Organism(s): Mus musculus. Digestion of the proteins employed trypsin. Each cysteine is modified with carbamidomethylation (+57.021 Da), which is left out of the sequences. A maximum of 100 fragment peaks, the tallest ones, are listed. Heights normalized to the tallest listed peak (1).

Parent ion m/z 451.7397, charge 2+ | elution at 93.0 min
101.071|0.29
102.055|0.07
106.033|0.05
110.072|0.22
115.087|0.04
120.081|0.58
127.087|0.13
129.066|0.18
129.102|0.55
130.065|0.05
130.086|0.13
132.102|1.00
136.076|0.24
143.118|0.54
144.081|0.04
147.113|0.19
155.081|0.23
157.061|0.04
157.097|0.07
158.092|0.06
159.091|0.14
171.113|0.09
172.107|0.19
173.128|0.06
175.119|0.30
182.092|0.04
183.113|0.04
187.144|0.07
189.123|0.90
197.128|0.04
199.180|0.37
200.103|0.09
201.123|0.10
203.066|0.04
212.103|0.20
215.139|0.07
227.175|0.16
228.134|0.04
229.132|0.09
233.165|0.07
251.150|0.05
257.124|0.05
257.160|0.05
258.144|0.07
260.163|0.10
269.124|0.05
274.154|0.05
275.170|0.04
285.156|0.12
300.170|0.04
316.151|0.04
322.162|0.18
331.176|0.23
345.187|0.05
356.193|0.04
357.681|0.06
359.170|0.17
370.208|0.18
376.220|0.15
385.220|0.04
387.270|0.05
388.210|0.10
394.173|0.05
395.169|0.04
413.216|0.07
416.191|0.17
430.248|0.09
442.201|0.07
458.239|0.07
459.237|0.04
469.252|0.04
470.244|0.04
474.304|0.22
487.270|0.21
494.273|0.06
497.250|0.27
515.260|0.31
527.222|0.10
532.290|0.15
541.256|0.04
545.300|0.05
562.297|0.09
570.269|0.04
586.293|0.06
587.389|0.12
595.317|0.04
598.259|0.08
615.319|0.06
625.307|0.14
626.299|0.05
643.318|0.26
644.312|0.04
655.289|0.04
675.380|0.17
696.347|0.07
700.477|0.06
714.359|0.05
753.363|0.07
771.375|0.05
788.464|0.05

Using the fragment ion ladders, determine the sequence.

For precursor m/z 451.7397 and charge 2+: neutral mass 901.465 Da.

The y-ion series, read from the C-terminus, with a start of 19.018 (water plus a proton):
y1 132.102: +113.084 = L/I
y2 189.123: +57.021 = G
y3 260.163: +71.040 = A
From the final y ion to the full peptide (MH+): 642.31 = an open gap

b fragments, read from the N-terminus, starting with one proton (1.007):
b2 155.081: +154.074 = a gap that may be G + P (this step gives no order)
b3 212.103: +57.022 = G
b4 359.170: +147.067 = F
b5 416.191: +57.021 = G
b6 515.260: +99.069 = V
b7 643.318: +128.058 = Q
b8 714.359: +71.041 = A
b9 771.375: +57.016 = G
From the last b ion to the whole peptide (MH+, less water): 113.09 = L/I

The steps fix {154.074}GFGVQAGL, where a mass stands for residues that they leave open. Any L could be I.

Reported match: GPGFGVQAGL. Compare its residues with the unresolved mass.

154.074 Da is GP, whose residues add up to 154.074.
Calculated mass 901.466 Da; observed 901.465 Da.

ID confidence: confident, 99%
Fragment assignments:
mz,ion
101.071,imm Q
120.081,imm F
127.087,a2+
132.102,y1+
155.081,b2+
171.113,y2-H2O+
189.123,y2+
212.103,b3+
257.124,QAG internal
260.163,y3+
285.156,GVQ internal
331.176,a4+
356.193,GVQA internal
359.170,b4+
370.208,y4-H2O+
416.191,b5+
458.239,PGFGV internal
497.250,b6-H2O+
515.260,b6+
615.319,a7+
625.307,b7-H2O+
626.299,b7-NH3+
643.318,b7+
696.347,b8-H2O+
714.359,b8+
753.363,b9-H2O+
771.375,b9+
Likely also present: SDLISVLR/2 at m/z 451.77, with y1+ 175.119, b2+ 203.066, b3+ 316.151, y3+ 387.270, y4+ 474.304, y5+ 587.389